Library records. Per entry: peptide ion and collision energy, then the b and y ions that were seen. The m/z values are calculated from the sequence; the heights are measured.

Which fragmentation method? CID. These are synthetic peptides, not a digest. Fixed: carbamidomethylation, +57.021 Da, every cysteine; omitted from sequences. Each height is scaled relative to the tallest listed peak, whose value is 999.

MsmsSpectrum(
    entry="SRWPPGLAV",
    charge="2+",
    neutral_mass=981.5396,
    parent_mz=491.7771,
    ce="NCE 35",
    mz=[189.123,244.140,264.140,302.207,341.177,359.229,397.719,430.220,433.238,448.261,456.282,527.273,553.334,624.325,681.347,739.414,794.431,865.468,895.515],
    intensity=[83,27,1,4,6,7,46,48,999,20,36,24,56,4,18,46,216,105,1],
    ion=["y(2)","b(2)","b(4)++","y(3)","b(6)++","y(4)","b(7)++","b(3)","b(8)++","y(8)++","y(5)","b(4)","y(6)","b(5)","b(6)","y(7)","b(7)","b(8)","y(8)"]
)

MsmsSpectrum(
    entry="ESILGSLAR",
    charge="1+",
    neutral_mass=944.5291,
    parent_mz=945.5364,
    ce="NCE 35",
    mz=[330.166,359.240,443.250,446.272,500.271,503.294,587.304,616.378,700.388,729.462,771.425,816.494],
    intensity=[18,21,10,32,8,49,17,66,15,69,16,999],
    ion=["b(3)","y(3)","b(4)","y(4)","b(5)","y(5)","b(6)","y(6)","b(7)","y(7)","b(8)","y(8)"]
)

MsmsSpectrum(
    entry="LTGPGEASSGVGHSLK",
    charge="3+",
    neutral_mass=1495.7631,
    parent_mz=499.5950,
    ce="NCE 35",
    mz=[147.113,215.139,260.197,271.158,272.160,320.692,347.229,349.203,369.213,392.719,426.235,436.235,471.754,484.288,536.275,541.309,564.786,575.778,613.312,640.378,641.823,675.836,692.347,697.399,713.346,784.431,800.378,857.400,871.463,942.500],
    intensity=[1,82,1,1,2,1,5,3,1,4,1,7,27,3,9,10,13,3,80,5,999,5,211,123,1,3,1,3,3,3],
    ion=["y(1)","b(2)","y(2)","y(5)++","b(3)","y(6)++","y(3)","y(7)++","b(4)","y(8)++","b(5)","y(9)++","y(10)++","y(4)","y(11)++","y(5)","y(12)++","b(13)++","y(13)++","y(6)","y(14)++","b(15)++","y(15)++","y(7)","b(8)","y(8)","b(9)","b(10)","y(9)","y(10)"]
)

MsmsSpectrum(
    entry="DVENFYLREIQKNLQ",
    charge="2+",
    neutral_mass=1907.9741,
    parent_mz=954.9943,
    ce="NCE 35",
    mz=[344.145,374.203,458.188,502.298,519.256,571.338,583.777,605.257,630.357,640.320,652.870,704.349,726.404,743.441,768.320,768.396,783.425,825.418,847.947,872.484,881.404,881.960,897.481,1028.585,1037.505,1141.669,1166.548,1279.632,1304.732,1407.690,1451.801,1535.785,1565.844,1649.828,1694.886,1762.912],
    intensity=[11,30,31,192,15,4,12,105,103,27,29,22,78,65,207,207,324,989,144,99,59,975,487,210,214,167,284,888,156,999,37,375,15,26,8,11],
    ion=["b(3)","y(3)","b(4)","y(4)","b(8)++","y(9)++","b(9)++","b(5)","y(5)","b(10)++","y(10)++","b(11)++","y(11)++","y(6)","b(6)","b(12)++","y(12)++","b(13)++","y(13)++","y(7)","b(7)","b(14)++","y(14)++","y(8)","b(8)","y(9)","b(9)","b(10)","y(10)","b(11)","y(11)","b(12)","y(12)","b(13)","y(13)","b(14)"]
)

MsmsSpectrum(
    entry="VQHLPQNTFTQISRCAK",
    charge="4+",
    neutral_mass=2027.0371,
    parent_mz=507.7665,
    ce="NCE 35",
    mz=[147.113,178.765,183.100,218.150,228.134,245.471,288.157,288.169,311.160,352.198,365.193,367.703,370.862,378.181,409.219,431.732,442.559,459.743,478.277,482.256,517.596,533.277,534.282,550.962,555.790,575.330,600.977,604.305,606.314,621.314,643.664,647.831,663.335,703.389,704.373,727.364,734.398,775.891,817.432,825.939,832.433,862.456,900.962,918.479,941.473,963.504,964.992,1166.595],
    intensity=[14,2,22,20,72,18,27,27,35,378,142,23,43,35,131,60,144,245,235,446,263,31,21,16,735,88,144,75,638,36,73,50,999,95,88,67,14,35,48,15,8,6,6,48,1,2,1,1],
    ion=["y(1)","y(4)+++","b(3)++","y(2)","b(2)","y(6)+++","y(7)+++","b(5)++","y(5)++","b(6)++","b(3)","y(6)++","y(9)+++","y(3)","b(7)++","y(7)++","y(11)+++","b(8)++","b(4)","y(8)++","y(13)+++","b(9)++","y(4)","b(14)+++","y(9)++","b(5)","y(15)+++","b(15)+++","y(10)++","y(5)","y(16)+++","b(11)++","y(11)++","b(6)","b(12)++","y(12)++","y(6)","y(13)++","b(7)","b(14)++","y(14)++","y(7)","y(15)++","b(8)","b(16)++","y(8)","y(16)++","b(10)"]
)

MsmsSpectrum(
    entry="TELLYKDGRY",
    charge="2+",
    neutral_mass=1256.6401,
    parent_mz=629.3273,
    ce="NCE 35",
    mz=[182.081,231.098,319.666,338.182,344.182,374.716,395.204,401.198,432.229,457.266,457.740,510.231,514.282,538.790,578.803,620.329,638.326,748.424,801.389,863.451,914.473,920.472,1027.557,1076.573,1156.600],
    intensity=[3,260,14,15,344,1,719,100,1,109,144,319,999,219,58,43,385,17,838,459,324,4,138,3,2],
    ion=["y(1)","b(2)","y(5)++","y(2)","b(3)","b(6)++","y(3)","y(6)++","b(7)++","b(4)","y(7)++","y(4)","y(8)++","b(9)++","y(9)++","b(5)","y(5)","b(6)","y(6)","b(7)","y(7)","b(8)","y(8)","b(9)","y(9)"]
)

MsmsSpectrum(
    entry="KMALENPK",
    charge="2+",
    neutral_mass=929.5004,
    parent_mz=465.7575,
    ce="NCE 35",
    mz=[147.113,244.129,244.166,260.143,287.157,300.671,331.180,344.178,358.208,392.705,401.710,444.264,487.251,573.307,600.335,671.372,687.349,784.402,802.413],
    intensity=[5,58,58,36,1,1,15,4,73,4,21,34,56,58,103,658,39,22,999],
    ion=["y(1)","y(4)++","y(2)","b(2)","b(5)++","y(5)++","b(3)","b(6)++","y(3)","b(7)++","y(7)++","b(4)","y(4)","b(5)","y(5)","y(6)","b(6)","b(7)","y(7)"]
)